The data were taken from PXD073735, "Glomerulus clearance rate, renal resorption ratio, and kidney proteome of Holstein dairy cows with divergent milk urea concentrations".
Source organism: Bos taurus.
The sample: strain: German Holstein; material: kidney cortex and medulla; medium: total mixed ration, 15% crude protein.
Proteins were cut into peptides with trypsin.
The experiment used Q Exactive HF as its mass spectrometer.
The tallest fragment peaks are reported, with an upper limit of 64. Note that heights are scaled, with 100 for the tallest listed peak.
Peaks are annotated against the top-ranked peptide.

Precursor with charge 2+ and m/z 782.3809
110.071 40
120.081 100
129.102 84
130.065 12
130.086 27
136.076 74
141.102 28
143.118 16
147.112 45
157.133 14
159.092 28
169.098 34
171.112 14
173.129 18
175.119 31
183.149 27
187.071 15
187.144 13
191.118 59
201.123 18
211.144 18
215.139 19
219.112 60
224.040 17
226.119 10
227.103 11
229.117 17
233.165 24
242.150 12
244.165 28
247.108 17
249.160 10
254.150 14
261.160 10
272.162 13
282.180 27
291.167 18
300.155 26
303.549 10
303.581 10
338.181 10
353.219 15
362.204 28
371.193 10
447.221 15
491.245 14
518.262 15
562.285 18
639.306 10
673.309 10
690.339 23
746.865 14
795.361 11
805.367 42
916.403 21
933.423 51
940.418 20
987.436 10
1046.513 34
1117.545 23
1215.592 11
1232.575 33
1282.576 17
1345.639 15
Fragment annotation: immonium F (120.08); y1-H2O (129.10); y1-NH3 (130.09); y1 (147.11); internal DA (187.07); a2 (191.12); internal LD-CO (201.12); b2 (219.11); internal LD (229.12); internal FL-CO (233.17); internal LQ (242.15); internal FL (261.16); y3 (291.17); internal LDA (300.16); y4 (362.20); b4 (447.22); y5 (491.25); b5 (518.26); y6 (562.29); y7-NH3 (673.31); y7 (690.34); y14++ (746.87); y8 (805.37); y9-NH3 (916.40); y9 (933.42); y10 (1046.51); y11 (1117.55); y12 (1232.58); y13 (1345.64)
Likeliest peptide: AFLDALQN[Deamidated]QAEAGSK
Confidence: 0.90
Other contenders: none
Theoretical neutral mass: 1562.7577 Da
Mass error: -6.6 ppm
From protein: Heat shock protein 75 kDa, mitochondrial (TRAP1, Q2TBI4)
Position in protein: 181-195
Protein's organism: Bos taurus
Neutral mass: 1562.747 Da